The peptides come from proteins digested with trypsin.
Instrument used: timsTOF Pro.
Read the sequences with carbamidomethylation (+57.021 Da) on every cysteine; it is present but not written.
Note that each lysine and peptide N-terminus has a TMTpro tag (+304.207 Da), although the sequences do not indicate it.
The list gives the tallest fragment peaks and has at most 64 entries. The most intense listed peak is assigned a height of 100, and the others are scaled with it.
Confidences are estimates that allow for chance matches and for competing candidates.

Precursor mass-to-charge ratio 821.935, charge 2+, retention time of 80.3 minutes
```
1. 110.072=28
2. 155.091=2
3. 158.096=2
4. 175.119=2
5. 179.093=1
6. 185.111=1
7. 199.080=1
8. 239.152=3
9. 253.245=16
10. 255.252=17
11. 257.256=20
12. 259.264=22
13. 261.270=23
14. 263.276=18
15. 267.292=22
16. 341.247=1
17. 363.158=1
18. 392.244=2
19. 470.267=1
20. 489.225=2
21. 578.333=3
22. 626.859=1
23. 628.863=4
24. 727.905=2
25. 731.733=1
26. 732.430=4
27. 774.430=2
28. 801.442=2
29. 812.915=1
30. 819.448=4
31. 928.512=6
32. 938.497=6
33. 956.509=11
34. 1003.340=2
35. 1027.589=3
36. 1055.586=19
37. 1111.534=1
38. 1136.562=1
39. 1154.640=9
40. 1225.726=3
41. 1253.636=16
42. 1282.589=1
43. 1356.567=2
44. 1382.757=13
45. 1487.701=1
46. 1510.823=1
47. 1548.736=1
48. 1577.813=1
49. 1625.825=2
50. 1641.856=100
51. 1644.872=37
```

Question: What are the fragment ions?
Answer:
- 489.225: y5
- 732.430: b4
- 819.448: b5 +S
- 956.509: b6 +H
- 1055.586: b7 +V
- 1154.640: b8 +V
- 1382.757: b10 +VE
- 1510.823: b12 +AG
- 801.442: b5-H2O
- 938.497: b6-H2O
- 928.512: a6
- 1027.589: a7
- 110.072: imm(H)

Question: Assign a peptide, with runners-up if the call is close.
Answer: ALQDSHVVVEAGN
Chance of being right: 99%
Other contenders: none

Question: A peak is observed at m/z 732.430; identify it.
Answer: The peak at m/z 732.430 is assigned to b4, which represents the first 4 residues (ALQD), charge 1+.

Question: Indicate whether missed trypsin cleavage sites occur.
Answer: No, none.

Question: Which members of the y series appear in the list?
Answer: y5.

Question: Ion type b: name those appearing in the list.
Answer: b4, b5, b6, b7, b8, b10 and b12.